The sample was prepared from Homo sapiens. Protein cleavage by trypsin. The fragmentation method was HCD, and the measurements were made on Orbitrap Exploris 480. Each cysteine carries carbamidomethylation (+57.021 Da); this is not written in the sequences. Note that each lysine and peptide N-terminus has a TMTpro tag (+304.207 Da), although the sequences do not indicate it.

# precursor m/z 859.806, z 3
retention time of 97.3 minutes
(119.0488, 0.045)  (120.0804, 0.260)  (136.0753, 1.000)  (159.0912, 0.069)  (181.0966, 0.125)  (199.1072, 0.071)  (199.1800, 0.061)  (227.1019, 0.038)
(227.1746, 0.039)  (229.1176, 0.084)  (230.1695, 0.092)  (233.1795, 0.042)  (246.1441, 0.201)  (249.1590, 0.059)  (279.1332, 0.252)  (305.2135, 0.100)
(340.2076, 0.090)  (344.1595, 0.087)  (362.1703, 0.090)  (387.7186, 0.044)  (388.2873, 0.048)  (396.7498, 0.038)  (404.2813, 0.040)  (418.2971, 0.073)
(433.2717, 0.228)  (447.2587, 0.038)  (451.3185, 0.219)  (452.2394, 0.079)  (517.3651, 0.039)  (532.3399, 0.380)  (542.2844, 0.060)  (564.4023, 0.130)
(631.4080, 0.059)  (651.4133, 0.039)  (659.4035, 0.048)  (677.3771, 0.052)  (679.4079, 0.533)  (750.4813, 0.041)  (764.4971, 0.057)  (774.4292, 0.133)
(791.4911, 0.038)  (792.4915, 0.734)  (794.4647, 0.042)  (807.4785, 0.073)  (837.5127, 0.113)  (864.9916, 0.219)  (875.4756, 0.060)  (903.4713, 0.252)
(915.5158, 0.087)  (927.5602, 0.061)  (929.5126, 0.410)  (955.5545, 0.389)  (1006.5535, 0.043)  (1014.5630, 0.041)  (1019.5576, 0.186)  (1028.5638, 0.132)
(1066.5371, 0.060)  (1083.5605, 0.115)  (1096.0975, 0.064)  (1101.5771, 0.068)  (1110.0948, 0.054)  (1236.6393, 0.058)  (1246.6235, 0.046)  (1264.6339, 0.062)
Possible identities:
1) QVFLYPEKDEPTYILN [99%]
Formula: C109[13C]14H187N21[15N]4O34
Intensity explained: 72%
Cleavages seen: 11 of 15
Protein's organism: Homo sapiens
Neutral mass: 2576.396 Da
Cleavage: one end was not made by the enzyme
Ion assignments: 120.0804 = F immonium | 136.0753 = Y immonium | 181.0966 = internal PT-H2O | 199.1072 = internal PT | 199.1800 = internal IL-CO | 227.1019 = internal PE | 227.1746 = internal IL | 229.1176 = y2-NH3 | 246.1441 = y2 | 305.2135 = tag ion | 344.1595 = internal PTY-H2O | 362.1703 = internal PTY | 433.2717 = b1 | 532.3399 = b2 | 651.4133 = a3 | 659.4035 = internal PEK | 677.3771 = internal EKD | 679.4079 = b3 | 764.4971 = a4 | 774.4292 = internal PEKD | 792.4915 = b4 | 807.4785 = b8++ | 864.9916 = b9++ | 903.4713 = internal PEKDE | 927.5602 = a5 | 929.5126 = b10++ | 955.5545 = b5 | 1019.5576 = b12-H2O++ | 1028.5638 = b12++ | 1101.5771 = b13-NH3++ | 1110.0948 = b13++